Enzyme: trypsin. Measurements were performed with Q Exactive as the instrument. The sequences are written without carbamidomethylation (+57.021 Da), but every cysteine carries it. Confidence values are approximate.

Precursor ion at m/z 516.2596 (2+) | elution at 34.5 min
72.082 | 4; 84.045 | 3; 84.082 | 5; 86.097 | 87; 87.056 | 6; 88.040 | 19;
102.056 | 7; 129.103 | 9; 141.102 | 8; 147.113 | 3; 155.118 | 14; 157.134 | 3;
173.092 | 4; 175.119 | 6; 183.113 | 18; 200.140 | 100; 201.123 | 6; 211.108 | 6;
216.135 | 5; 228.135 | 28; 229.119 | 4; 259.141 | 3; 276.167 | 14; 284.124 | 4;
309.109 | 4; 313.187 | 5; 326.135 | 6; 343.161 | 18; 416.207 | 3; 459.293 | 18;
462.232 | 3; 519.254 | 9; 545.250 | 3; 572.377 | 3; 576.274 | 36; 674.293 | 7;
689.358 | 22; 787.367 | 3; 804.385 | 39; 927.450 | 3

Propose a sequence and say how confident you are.
NIDLGGGETR (confidence 0.99)

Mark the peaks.
84.045  Imm-E-H2O
86.097  Imm-L/I
87.056  a1+
88.040  Imm-D
102.056  Imm-E
175.119  y1+
200.140  a2+
201.123  int(ID-CO)
211.108  b2-NH3+
228.135  b2+
229.119  int(ID)
259.141  y2-NH3+
276.167  y2+
326.135  b3-NH3+
343.161  b3+
462.232  y4+
519.254  y5+
576.274  y6+
689.358  y7+
804.385  y8+
Further peaks fit a co-eluting peptide: RVCEEIAIIPSKK, charge 3, m/z 514.96; its peaks: y1+ 147.113, b3+ 416.207, y4+ 459.293, b4+ 545.250, y5+ 572.377, b5+ 674.293